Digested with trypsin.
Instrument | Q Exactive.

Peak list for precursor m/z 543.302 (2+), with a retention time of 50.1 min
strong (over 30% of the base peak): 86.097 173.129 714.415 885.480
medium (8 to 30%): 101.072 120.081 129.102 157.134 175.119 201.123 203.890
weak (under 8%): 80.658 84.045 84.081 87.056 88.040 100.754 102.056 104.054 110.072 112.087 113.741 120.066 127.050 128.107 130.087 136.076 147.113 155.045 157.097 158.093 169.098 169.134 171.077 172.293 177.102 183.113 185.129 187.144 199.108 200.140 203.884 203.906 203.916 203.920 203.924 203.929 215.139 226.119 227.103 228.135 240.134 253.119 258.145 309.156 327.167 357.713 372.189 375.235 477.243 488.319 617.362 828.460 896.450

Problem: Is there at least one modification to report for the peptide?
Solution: No reportable modification.

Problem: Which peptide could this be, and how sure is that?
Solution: TVGNPEISLR
Confidence in the match: near certain

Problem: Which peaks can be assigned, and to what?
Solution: 173.13 = a_2, 885.48 = y_8, 714.42 = y_6, 86.10 = immonium L/I, 201.12 = b_2, 129.10 = int(VG-CO), 175.12 = y_1, 488.32 = y_4, 84.05 = immonium E-H2O, 375.24 = y_3, 258.15 = b_3, 227.10 = int(PE), 102.06 = immonium E, 617.36 = y_5, 158.09 = y_1-NH3, 183.11 = b_2-H2O, 828.46 = y_7, 240.13 = b_3-H2O, 199.11 = int(PE-CO), 87.06 = immonium N, 372.19 = b_4, 157.10 = int(VG), 357.71 = y_6 2+, 112.09 = immonium R-NH3

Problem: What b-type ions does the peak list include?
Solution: b2, b3 and b4.

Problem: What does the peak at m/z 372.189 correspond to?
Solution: Identity of m/z 372.189: b_4 - the first 4 residues (TVGN), charge 1+.

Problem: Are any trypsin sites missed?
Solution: No missed cleavages.